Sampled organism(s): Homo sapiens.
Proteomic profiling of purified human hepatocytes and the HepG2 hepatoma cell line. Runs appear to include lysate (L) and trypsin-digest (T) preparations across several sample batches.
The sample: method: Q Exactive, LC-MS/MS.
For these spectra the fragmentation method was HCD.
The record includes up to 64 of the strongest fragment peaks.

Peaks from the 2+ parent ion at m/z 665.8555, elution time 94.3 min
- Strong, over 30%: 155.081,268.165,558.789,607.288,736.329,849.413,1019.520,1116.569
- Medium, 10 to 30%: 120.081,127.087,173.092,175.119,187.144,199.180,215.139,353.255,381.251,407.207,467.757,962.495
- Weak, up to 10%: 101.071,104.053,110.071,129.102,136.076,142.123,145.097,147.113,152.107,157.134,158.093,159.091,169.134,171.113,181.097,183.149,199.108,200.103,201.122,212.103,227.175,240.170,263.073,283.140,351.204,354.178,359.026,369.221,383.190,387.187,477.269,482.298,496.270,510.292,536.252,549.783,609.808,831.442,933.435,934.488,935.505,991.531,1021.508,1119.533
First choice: LTPGLLEAETMR
Probability: 99%
Other contenders: none
Modified residues: none; Calculated monoisotopic mass: 1329.6962 Da; Intensity explained: 72%; Protein match: Inositol 1,4,5-trisphosphate-gated calcium channel ITPR2 (ITPR2, Q14571); Residues: 1264-1275; Protein's organism: Homo sapiens; Measured neutral mass: 1329.696 Da; Stretches of unproven order: L1-T2, T10-M11
Fragment matches: 175.119 = y_1 +R, 407.207 = y_3 +TM, 536.252 = y_4 +E, 607.288 = y_5 +A, 736.329 = y_6 +E, 849.413 = y_7 +L, 962.495 = y_8 +L, 1019.520 = y_9 +G, 1116.569 = y_10 +P, 558.789 = y_10(2+), 215.139 = b_2 +LT, 482.298 = b_5 +PGL, 158.093 = y_1-NH3, 549.783 = y_10-H2O(2+), 351.204 = b_4-H2O, 187.144 = a_2, 127.087 = int. PG-CO, 155.081 = int. PG, 171.113 = int. GL, 181.097 = int. TP-H2O, 199.108 = int. TP, 199.180 = int. LL-CO, 227.175 = int. LL, 268.165 = int. PGL, 381.251 = int. PGLL, 510.292 = int. PGLLE, 104.053 = immonium M